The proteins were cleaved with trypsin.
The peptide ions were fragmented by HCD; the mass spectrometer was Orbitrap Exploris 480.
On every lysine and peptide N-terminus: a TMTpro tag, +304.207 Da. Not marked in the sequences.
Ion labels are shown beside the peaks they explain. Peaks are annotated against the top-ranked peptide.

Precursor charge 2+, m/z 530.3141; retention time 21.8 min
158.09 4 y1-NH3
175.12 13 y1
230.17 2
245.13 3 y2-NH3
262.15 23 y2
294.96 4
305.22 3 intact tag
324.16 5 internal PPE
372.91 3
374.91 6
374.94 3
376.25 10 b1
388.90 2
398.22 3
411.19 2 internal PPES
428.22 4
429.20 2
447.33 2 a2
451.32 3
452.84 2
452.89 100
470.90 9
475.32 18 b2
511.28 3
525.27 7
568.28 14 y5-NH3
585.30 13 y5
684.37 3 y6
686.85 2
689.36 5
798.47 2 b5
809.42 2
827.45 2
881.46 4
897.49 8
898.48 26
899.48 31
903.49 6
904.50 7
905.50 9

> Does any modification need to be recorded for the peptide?
The answer is no.

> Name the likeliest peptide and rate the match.
- AVPPESR (prob. 0.95)

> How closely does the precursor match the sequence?
Calc. m/z 530.3095, error +8.6 ppm.

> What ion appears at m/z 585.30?
The signal at m/z 585.30 corresponds to y5, namely the last 5 residues (PPESR), charge 1+.

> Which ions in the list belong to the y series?
y1, y2, y5 and y6.

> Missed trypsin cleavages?
None present.